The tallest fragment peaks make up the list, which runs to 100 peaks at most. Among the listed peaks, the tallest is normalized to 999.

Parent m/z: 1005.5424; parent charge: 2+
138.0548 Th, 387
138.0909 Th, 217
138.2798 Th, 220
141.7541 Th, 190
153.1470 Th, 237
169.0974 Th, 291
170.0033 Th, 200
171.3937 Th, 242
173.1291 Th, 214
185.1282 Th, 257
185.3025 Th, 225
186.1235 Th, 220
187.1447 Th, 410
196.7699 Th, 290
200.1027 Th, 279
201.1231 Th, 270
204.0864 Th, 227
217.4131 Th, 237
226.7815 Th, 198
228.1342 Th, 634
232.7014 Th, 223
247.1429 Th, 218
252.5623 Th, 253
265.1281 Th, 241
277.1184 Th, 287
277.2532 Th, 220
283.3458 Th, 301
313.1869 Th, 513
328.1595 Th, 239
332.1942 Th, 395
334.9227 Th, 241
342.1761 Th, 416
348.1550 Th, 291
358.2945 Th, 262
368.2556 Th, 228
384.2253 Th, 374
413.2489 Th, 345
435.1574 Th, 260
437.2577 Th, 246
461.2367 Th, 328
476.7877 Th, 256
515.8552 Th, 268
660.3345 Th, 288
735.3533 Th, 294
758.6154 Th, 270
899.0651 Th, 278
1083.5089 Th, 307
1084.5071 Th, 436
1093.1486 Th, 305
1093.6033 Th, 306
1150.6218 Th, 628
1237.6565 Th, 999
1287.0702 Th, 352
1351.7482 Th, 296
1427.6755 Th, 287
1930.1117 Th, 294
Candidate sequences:
* IAQAFEISGPFNTQFLVK, probability 0.90
Mods: none | Theoretical neutral mass: 2009.0622 Da | Bond coverage: 7 of 17 | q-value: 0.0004 | From protein: Carbamoyl-phosphate synthase [ammonia], mitochondrial (cps1, A0A8C4GJF9) | Protein's organism: Dicentrarchus labrax | Order not shown by the fragments: I1-A2, F5-E6, P10-K18
Assignments: y11 (1237.6565); y10 (1150.6218); b3 (313.1869); b4 (384.2253); y9 (1093.6033); b6 (660.3345); b2 (185.1282)

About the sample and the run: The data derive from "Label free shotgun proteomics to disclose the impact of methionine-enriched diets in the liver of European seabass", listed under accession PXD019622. Species of origin: Dicentrarchus labrax. Cleaved with trypsin. Instrument: Q Exactive.